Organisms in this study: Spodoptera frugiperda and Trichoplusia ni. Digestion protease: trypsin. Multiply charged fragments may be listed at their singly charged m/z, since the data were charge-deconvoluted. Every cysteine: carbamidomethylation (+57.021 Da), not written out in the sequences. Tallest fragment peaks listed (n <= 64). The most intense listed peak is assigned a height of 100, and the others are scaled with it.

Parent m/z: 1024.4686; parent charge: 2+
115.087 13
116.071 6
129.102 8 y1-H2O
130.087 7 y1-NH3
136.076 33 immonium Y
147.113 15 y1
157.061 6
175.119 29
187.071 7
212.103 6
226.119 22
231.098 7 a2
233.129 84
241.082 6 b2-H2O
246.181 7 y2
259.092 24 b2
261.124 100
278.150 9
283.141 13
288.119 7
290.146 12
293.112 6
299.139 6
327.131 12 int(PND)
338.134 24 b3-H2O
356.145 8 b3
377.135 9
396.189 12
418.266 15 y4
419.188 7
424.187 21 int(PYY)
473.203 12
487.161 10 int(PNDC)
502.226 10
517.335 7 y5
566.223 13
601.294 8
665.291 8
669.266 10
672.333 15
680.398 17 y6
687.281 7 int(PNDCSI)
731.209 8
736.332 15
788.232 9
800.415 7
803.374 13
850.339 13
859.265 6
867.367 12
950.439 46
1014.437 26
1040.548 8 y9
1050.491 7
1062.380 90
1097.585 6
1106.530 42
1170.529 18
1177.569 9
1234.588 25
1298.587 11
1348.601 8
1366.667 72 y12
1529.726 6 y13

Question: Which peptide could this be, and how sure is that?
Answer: EEPYYPNDCSIYVTAVK
How sure: 0.99

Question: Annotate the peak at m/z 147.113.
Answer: Identity of m/z 147.113: y1 - the last residue (K), charge 1+.

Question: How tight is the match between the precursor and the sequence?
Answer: Error -0.9 ppm vs. calculated m/z 1024.4695.

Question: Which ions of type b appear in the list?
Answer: b2 and b3.